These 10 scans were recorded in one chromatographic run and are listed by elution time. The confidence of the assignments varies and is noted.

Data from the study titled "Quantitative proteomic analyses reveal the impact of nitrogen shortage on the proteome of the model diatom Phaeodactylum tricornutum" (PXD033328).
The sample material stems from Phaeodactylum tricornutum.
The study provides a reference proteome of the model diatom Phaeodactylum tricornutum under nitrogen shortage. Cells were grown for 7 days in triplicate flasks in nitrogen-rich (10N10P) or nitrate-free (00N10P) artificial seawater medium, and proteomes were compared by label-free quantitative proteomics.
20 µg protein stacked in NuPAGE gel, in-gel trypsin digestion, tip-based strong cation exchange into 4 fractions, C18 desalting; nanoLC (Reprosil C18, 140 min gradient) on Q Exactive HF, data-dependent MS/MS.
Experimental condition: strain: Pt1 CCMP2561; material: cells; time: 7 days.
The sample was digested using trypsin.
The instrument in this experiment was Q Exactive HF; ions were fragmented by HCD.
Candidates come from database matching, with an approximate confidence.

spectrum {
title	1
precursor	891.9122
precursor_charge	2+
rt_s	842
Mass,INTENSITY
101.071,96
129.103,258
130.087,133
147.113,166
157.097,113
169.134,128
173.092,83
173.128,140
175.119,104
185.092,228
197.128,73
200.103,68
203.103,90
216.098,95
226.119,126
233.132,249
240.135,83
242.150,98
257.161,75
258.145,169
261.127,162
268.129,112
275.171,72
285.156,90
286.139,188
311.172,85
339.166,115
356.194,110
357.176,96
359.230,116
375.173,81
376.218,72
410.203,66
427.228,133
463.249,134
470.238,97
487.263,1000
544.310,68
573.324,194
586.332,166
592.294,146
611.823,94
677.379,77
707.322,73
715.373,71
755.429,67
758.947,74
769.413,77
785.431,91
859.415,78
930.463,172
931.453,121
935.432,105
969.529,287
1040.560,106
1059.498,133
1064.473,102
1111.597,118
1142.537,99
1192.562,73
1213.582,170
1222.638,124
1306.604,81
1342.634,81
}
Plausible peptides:
1) M[+15.9949]LNTNKEDLDESTQK with an M+1 precursor - 0.95
PTMs: oxidation on M1
Species: Phaeodactylum tricornutum
Neutral mass: 1781.810 Da (M+1 peak)
Assignments: {"101.07": "imm. Q", "129.10": "y1-H2O", "130.09": "y1-NH3", "147.11": "y1", "197.13": "b2-CH4SO", "233.13": "a2", "257.16": "y2-H2O", "258.15": "y2-NH3", "261.13": "b2", "275.17": "y2", "311.17": "b3-CH4SO", "375.17": "b3", "376.22": "y3", "463.25": "y4", "592.29": "y5", "707.32": "y6", "859.42": "precursor-CH4SO(2+)", "935.43": "y8", "1064.47": "y9", "1192.56": "y10", "1306.60": "y11"}

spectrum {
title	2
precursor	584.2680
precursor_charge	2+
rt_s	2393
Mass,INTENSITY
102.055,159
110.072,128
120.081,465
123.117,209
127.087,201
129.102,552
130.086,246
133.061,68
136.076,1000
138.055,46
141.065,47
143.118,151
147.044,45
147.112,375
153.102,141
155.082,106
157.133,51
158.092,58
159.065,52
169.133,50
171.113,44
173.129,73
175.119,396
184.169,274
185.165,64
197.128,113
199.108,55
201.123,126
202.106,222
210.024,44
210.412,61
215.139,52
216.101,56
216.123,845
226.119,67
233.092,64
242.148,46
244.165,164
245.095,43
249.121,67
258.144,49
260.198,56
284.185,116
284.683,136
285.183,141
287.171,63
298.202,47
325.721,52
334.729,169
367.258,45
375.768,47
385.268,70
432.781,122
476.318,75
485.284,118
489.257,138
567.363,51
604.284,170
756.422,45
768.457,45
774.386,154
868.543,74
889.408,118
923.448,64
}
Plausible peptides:
1) YNDGLDQWR with an M+1 precursor - 0.80
Neutral mass: 1166.521 Da (M+1 peak)
Assignments: {"136.08": "imm. Y", "158.09": "y1-NH3", "175.12": "y1", "489.26": "y3", "604.28": "y4", "774.39": "y6", "889.41": "y7"}

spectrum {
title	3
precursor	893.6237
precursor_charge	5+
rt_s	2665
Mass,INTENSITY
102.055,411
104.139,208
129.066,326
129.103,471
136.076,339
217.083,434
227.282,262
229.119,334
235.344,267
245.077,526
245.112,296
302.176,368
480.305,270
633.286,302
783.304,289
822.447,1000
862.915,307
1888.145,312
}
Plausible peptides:
1) TTDLWTPTEC[+57.0215]VAEFIAC[+57.0215]LENAATAATVLPSFDKDDTLAM[+15.9949]R with an M+3 precursor - 0.35
2) TTDLWTPTEC[+57.0215]VAEFIAC[+57.0215]LEN[+0.9840]AATAATVLPSFDKDDTLAM[+15.9949]R with an M+2 precursor - 0.25
3) DVM[+15.9949]RSGQRELEILLEAKPLVSDDDDFAGIDENDGDTWQR - 0.10
Neutral mass: 4463.082 Da (M+3 peak)
Assignments (best match): {"102.06": "imm. E", "862.92": "y15(2+)"}

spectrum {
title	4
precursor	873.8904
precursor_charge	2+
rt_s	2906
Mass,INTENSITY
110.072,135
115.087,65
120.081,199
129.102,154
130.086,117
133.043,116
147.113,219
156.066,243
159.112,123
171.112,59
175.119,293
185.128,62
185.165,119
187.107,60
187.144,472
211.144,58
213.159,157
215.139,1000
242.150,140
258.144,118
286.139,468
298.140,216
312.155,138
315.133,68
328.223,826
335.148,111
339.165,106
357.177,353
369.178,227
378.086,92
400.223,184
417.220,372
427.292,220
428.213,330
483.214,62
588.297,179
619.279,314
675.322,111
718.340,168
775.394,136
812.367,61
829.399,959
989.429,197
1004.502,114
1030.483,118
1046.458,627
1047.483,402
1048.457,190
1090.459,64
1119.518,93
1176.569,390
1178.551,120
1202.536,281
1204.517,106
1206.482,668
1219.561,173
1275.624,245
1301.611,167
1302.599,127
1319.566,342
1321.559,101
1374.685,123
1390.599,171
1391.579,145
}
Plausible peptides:
1) [+43.0058]-VVDAGMPQLSM[+15.9949]HSC[+57.0215]R - 0.20
2) [+43.0058]-VVDAGM[+15.9949]PQLSMHSC[+57.0215]R - 0.20
Neutral mass: 1745.766 Da
Assignments (best match): {"110.07": "imm. H", "115.09": "a1", "133.04": "imm. C(cam)", "175.12": "y1", "242.15": "b2", "335.15": "y2", "339.17": "b3-H2O", "357.18": "b3", "428.21": "b4", "1319.57": "y11", "1390.60": "y12"}

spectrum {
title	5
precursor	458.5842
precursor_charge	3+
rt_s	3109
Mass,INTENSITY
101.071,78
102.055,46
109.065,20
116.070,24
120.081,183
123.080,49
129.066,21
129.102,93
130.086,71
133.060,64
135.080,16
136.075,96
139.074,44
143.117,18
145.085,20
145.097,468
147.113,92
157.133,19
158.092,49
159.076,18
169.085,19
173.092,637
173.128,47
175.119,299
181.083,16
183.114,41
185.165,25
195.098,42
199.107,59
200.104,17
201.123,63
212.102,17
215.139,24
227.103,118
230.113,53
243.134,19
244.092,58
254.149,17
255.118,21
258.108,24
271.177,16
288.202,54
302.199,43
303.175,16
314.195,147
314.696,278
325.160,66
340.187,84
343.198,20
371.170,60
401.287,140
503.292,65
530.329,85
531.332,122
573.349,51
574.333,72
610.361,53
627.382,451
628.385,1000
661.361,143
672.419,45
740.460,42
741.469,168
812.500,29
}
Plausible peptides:
1) LSAAQEISASIQR - 0.90
PTMs: none
Precursor mass error: -0.2 ppm
Neutral mass: 1372.731 Da
Assignments: {"101.07": "imm. Q", "102.06": "imm. E", "158.09": "y1-NH3", "173.13": "a2", "175.12": "y1", "183.11": "b2-H2O", "201.12": "b2", "254.15": "b3-H2O", "303.18": "y2", "343.20": "b4", "503.29": "y4", "574.33": "y5", "661.36": "y6"}

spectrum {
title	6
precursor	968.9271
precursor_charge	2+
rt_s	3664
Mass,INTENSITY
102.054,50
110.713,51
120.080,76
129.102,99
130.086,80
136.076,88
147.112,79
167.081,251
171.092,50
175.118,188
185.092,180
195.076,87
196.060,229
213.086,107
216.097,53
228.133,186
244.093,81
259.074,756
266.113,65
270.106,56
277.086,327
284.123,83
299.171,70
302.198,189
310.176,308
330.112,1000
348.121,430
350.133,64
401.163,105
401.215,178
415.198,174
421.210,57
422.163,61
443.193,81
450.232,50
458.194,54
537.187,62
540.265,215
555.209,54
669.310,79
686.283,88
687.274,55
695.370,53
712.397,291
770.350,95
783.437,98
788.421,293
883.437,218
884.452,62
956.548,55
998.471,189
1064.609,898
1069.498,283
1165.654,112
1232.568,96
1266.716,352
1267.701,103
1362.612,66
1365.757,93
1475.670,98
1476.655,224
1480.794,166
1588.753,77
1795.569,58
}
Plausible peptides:
1) EM[+15.9949]ALNEYADLTETEYK with an M+1 precursor - 0.95
PTMs: oxidation on M2
Species: Phaeodactylum tricornutum
Neutral mass: 1935.840 Da (M+1 peak)
Assignments: {"102.05": "a1", "129.10": "y1-H2O", "130.09": "y1-NH3", "136.08": "imm. Y", "147.11": "y1", "213.09": "b2-CH4SO", "216.10": "internal NE-CO", "228.13": "internal LN", "244.09": "internal NE", "259.07": "b2-H2O", "277.09": "b2", "284.12": "b3-CH4SO", "299.17": "internal ALN", "310.18": "y2", "330.11": "b3-H2O", "348.12": "b3", "350.13": "internal YAD", "421.21": "y3-H2O", "443.19": "b4-H2O", "540.27": "y4", "669.31": "y5", "686.28": "b6-H2O", "687.27": "b6-NH3", "770.35": "y6", "883.44": "y7", "998.47": "y8", "1069.50": "y9", "1232.57": "y10", "1475.67": "y12", "1588.75": "y13"}

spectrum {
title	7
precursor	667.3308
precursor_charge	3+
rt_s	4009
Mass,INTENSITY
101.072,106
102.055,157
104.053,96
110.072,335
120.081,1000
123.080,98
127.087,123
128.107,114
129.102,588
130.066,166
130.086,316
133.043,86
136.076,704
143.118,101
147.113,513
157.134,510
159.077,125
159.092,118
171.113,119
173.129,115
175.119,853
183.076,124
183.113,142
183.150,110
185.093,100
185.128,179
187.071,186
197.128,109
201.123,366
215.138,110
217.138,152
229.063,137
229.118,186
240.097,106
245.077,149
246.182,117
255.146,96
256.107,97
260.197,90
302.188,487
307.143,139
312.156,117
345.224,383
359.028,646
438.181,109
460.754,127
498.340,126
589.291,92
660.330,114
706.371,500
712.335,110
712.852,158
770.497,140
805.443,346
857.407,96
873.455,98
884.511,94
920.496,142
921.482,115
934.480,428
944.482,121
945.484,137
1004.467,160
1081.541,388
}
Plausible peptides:
1) AIMLM[+15.9949]GLDGHANVAEDIGR with an M+1 precursor - 0.55
2) AIM[+15.9949]LMGLDGHANVAEDIGR with an M+1 precursor - 0.20
Neutral mass: 1998.971 Da (M+1 peak)
Assignments (best match): {"102.06": "imm. E", "104.05": "imm. M", "110.07": "imm. H", "157.13": "a2", "175.12": "y1", "185.13": "b2", "345.22": "y3", "589.29": "y5", "660.33": "y6", "873.46": "y8", "944.48": "y9", "945.48": "y9 13C", "1081.54": "y10"}

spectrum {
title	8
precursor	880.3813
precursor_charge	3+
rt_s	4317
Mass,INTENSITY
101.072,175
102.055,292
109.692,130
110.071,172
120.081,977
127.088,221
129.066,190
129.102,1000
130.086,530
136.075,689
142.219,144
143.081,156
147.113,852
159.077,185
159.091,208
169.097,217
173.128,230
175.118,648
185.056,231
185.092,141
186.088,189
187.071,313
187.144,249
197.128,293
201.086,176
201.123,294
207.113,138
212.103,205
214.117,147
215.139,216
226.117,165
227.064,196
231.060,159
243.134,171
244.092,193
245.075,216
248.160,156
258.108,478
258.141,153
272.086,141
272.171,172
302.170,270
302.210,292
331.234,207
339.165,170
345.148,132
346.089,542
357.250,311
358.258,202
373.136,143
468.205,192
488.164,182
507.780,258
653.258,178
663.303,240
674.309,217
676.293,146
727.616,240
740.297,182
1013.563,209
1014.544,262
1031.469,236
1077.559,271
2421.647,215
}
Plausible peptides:
1) DDDAAAGQEDEDETVGGSVM[+15.9949]DLAALK with an M+1 precursor - 0.60
Neutral mass: 2638.122 Da (M+1 peak)
Assignments: {"101.07": "imm. Q", "102.06": "imm. E", "129.10": "y1-H2O", "130.09": "y1-NH3", "147.11": "y1", "231.06": "b2", "331.23": "y3", "346.09": "b3", "488.16": "b5", "1013.56": "y11-CH4SO", "1031.47": "y20-H2O(2+)", "1077.56": "y11"}

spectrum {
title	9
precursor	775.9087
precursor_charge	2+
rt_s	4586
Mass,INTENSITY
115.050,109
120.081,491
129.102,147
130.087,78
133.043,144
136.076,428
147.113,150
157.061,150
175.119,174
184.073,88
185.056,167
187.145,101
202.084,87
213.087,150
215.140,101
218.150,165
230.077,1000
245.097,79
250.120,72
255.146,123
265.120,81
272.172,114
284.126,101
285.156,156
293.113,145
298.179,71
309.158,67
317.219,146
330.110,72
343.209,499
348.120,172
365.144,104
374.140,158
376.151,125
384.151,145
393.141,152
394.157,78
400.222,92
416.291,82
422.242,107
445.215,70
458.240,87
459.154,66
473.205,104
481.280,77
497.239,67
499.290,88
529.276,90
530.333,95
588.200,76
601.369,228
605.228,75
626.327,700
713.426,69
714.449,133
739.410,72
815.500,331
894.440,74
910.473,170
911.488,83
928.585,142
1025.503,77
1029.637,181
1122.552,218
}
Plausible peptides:
1) NN[+0.9840]YETITIANVVAK - 0.65
2) N[+0.9840]NYETITIANVVAK - 0.35
Species: Phaeodactylum tricornutum
Neutral mass: 1549.803 Da
Assignments (best match): {"129.10": "y1-H2O", "130.09": "y1-NH3", "136.08": "imm. Y", "147.11": "y1", "202.08": "a2", "218.15": "y2", "230.08": "b2", "285.16": "internal ANV", "317.22": "y3", "365.14": "a3", "393.14": "b3", "400.22": "internal TIAN", "416.29": "y4", "530.33": "y5", "601.37": "y6", "714.45": "y7", "815.50": "y8", "928.59": "y9", "1029.64": "y10"}

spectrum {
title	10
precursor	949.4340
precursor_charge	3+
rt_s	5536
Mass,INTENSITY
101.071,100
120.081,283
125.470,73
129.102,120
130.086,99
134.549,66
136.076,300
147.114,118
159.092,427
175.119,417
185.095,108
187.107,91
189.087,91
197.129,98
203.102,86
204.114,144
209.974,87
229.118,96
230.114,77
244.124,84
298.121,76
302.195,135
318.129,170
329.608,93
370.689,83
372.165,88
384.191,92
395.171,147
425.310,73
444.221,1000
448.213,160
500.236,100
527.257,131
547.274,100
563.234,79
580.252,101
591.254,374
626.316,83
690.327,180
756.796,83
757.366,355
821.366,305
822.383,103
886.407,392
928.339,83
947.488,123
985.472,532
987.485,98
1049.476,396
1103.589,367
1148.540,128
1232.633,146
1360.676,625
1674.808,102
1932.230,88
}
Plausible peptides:
1) TTDVTGSITQFTADDGSVVEMVM[+15.9949]PGDR with an M+1 precursor - 0.90
PTMs: oxidation on M23
Species: Phaeodactylum tricornutum
Neutral mass: 2845.280 Da (M+1 peak)
Assignments: {"101.07": "imm. Q", "120.08": "imm. F", "175.12": "y1", "185.10": "b2-H2O", "203.10": "b2", "318.13": "b3", "444.22": "y4", "500.24": "b5-H2O", "527.26": "y5-CH4SO", "591.25": "y5", "690.33": "y6", "757.37": "b8-H2O", "821.37": "y7", "886.41": "y8-CH4SO", "985.47": "y9-CH4SO", "1049.48": "y9", "1148.54": "y10"}